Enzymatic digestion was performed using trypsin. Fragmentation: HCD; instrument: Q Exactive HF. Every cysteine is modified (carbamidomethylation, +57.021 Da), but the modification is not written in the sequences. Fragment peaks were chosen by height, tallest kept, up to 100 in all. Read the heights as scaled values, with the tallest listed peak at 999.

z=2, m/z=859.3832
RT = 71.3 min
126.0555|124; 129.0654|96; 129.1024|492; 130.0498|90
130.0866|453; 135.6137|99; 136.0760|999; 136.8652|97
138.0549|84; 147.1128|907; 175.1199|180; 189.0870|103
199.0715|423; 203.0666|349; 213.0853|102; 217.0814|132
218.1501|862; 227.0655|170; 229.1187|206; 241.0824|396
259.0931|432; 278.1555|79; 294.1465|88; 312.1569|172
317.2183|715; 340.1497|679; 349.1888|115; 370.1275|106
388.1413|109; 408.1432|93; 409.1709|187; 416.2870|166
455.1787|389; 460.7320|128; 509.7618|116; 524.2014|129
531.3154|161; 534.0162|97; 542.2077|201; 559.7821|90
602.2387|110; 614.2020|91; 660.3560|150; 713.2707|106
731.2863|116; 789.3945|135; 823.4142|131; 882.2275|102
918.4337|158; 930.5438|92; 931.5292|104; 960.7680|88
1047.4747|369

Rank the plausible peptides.
(-17.03)-QDLDSEEEEEDVVAK
Conf.: highly likely, 90%

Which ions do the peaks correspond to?
129.1024,y1-H2O
130.0866,y1-NH3
147.1128,y1
189.0870,SE-CO internal
199.0715,a2
203.0666,DS internal
217.0814,SE internal
218.1501,y2
227.0655,b2
229.1187,DL internal
241.0824,EE-H2O internal
259.0931,EE internal
312.1569,a3
317.2183,y3
340.1497,b3
416.2870,y4
455.1787,b4
524.2014,b5-H2O
531.3154,y5
542.2077,b5
660.3560,y6
789.3945,y7
918.4337,y8
1047.4747,y9

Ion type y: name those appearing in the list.
y1, y2, y3, y4, y5, y6, y7, y8 and y9.

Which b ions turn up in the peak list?
b2, b3, b4 and b5.

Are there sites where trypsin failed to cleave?
Missed cleavages: none.